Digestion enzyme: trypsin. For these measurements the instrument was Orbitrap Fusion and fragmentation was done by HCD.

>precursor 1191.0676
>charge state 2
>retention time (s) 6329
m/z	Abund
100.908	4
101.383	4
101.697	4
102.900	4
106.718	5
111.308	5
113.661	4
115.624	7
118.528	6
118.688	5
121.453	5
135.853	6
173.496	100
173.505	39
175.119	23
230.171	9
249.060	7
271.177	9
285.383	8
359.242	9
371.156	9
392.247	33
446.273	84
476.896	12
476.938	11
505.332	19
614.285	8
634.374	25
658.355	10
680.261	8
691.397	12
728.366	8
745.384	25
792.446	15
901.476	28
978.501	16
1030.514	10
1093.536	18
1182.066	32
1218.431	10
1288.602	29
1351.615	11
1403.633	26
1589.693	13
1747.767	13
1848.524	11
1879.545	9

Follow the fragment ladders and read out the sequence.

Neutral precursor mass: 2380.121 Da, from m/z 1191.0676 at charge 2+.

Reading from the C-terminal end, the y series starts at water plus a proton (19.018):
y1 175.119: +156.101 = R
y3 359.242: +184.123 = perhaps A + L/I (order unknown)
y4 446.273: +87.031 = S
y6 658.355: +212.082 = perhaps D + P (order unknown)
y7 745.384: +87.029 = S
y(n) 901.476: +156.092 = perhaps R, or G + V (order unknown)
y(n) 1030.514: +129.038 = E
y(n) 1288.602: +258.088 = perhaps E + E
y(n) 1403.633: +115.031 = D
y(n) 1589.693: +186.060 = perhaps W, or A + D, or E + G (order unknown)
y(n) 1747.767: +158.074 = perhaps A + S, or G + T (order unknown)
From the last y ion to the intact peptide (MH+): 633.36 = a stretch of undetermined residues

Starting from a proton (1.007), the b series reads from the N-terminus:
b1 392.247: +391.240 = S with the terminal +304.21
b2 505.332: +113.085 = L/I
b3 634.374: +129.042 = E
b4 691.397: +57.023 = G
b5 792.446: +101.049 = T
b7 978.501: +186.055 = perhaps A + D, or E + G (order unknown)
b8 1093.536: +115.035 = D
b10 1351.615: +258.079 = perhaps E + E

That gives [TMTpro]-SLEGT<186.055>D<258.079>E<156.092>S<212.082>S<184.123>R; these steps do not settle the rest. Read L as L or I.

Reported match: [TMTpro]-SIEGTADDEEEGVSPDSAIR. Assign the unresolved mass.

186.055 Da is AD, whose residues add up to 186.064.
258.079 Da is EE, whose residues add up to 258.085.
156.092 Da is GV, whose residues add up to 156.090.
212.082 Da is PD, whose residues add up to 212.080.
184.123 Da is AI, whose residues add up to 184.121.
Whole peptide: calculated 2380.120 Da, measured 2380.121.

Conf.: 99%
Labelled peaks:
| m/z | ion |
|---|---|
| 175.119 | y1 |
| 271.177 | y2-17 |
| 359.242 | y3 |
| 371.156 | internal PDSA |
| 392.247 | b1 |
| 446.273 | y4 |
| 505.332 | b2 |
| 634.374 | b3 |
| 658.355 | y6 |
| 691.397 | b4 |
| 728.366 | y7-17 |
| 745.384 | y7 |
| 792.446 | b5 |
| 901.476 | y9 |
| 978.501 | b7 |
| 1030.514 | y10 |
| 1093.536 | b8 |
| 1182.066 | p-18^2 |
| 1288.602 | y12 |
| 1351.615 | b10 |
| 1403.633 | y13 |
| 1589.693 | y15 |
| 1747.767 | y17 |